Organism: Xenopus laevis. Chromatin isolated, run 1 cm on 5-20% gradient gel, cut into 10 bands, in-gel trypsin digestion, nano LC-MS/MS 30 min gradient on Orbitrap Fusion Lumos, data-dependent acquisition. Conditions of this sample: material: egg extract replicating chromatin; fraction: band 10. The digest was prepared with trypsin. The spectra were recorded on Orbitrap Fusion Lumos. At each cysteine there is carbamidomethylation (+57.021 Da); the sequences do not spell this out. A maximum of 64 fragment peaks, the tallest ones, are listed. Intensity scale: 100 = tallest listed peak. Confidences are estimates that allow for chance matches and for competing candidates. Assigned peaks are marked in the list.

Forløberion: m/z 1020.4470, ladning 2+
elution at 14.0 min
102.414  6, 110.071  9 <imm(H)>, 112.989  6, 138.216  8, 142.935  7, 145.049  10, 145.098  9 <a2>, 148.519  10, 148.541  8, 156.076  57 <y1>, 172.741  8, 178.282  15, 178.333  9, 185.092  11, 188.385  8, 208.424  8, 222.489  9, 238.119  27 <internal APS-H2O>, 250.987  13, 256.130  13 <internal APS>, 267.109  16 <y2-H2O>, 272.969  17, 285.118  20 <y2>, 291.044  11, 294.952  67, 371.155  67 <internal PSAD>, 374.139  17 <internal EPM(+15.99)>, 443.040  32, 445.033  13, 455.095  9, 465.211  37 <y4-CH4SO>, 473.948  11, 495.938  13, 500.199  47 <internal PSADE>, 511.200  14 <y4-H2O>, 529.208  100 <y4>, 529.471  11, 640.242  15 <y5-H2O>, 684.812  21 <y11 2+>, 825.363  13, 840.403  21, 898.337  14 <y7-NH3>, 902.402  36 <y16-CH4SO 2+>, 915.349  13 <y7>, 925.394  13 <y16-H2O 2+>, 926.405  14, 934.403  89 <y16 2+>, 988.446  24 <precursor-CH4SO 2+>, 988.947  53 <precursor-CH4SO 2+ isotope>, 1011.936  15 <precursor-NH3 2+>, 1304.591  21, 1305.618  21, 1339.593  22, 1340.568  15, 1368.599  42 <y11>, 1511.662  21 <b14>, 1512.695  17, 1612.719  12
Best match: TAPSADEPVEKQEEPM(+15.99)EH
Estimated confidence: good
Mods: oxidation on M16
Formula: C84H130N22O35S
Intensity explained: 62%
Order not shown by the fragments: T1-A2, P3-E7, P8-K11, Q12-E14, P15-M16